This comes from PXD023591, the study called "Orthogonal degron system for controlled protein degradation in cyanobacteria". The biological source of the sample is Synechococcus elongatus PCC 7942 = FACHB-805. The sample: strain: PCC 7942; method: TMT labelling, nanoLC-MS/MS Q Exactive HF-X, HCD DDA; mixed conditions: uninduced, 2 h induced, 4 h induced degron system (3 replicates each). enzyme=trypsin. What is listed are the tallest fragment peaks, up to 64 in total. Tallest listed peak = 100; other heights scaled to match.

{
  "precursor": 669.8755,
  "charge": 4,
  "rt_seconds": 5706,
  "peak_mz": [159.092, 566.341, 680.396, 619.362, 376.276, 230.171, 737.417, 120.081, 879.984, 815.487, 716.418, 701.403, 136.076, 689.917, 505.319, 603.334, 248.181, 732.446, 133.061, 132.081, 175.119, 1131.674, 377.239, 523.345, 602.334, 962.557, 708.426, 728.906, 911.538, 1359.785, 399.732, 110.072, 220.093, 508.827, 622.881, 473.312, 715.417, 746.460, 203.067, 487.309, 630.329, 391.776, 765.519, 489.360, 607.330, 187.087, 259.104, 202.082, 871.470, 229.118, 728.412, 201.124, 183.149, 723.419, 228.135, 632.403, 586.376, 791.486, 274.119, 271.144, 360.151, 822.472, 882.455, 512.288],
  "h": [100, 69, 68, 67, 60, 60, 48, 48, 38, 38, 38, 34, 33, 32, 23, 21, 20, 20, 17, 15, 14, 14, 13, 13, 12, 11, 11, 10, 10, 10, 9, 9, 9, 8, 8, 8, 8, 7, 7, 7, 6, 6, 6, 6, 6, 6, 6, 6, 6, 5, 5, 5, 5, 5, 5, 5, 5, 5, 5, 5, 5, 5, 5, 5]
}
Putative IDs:
* [+229.1629]-RLGLLYADLDNLGDWLNEK[+229.1629], probability 0.99
Calculated monoisotopic mass: 2675.4688 Da | Backbone bonds with an ion: 13 of 18 | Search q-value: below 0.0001 | Protein's organism: Synechococcus elongatus | Observed mass: 2675.473 Da
Fragment annotation:
y1 376.276
y2 505.319
y3 619.362
y4 732.446
y8 2+ 602.334
b5 2+ 391.776
b6 2+ 473.312
b7 2+ 508.827
b8 1131.674
b8 2+ 566.341
b9 2+ 622.881
b10 1359.785
b10 2+ 680.396
b11 2+ 737.417
b13 2+ 822.472
b14 2+ 879.984
y2-H2O 487.309
y4-NH3 715.417
b5-NH3 765.519
b11-H2O 2+ 728.412
b11-NH3 2+ 728.906
b14-NH3 2+ 871.470
DL-CO internal 201.124
NL internal 228.135
DL internal 229.118
Imm-Y 136.076
Imm-W 159.092
intact tag 230.171
Probable co-eluting peptide: [+229.1629]-FPELVFTGSN/2 at m/z 670.36, with y1 133.061, y2 220.093, b3 603.334, b4 716.418, b5 815.487, b6 962.557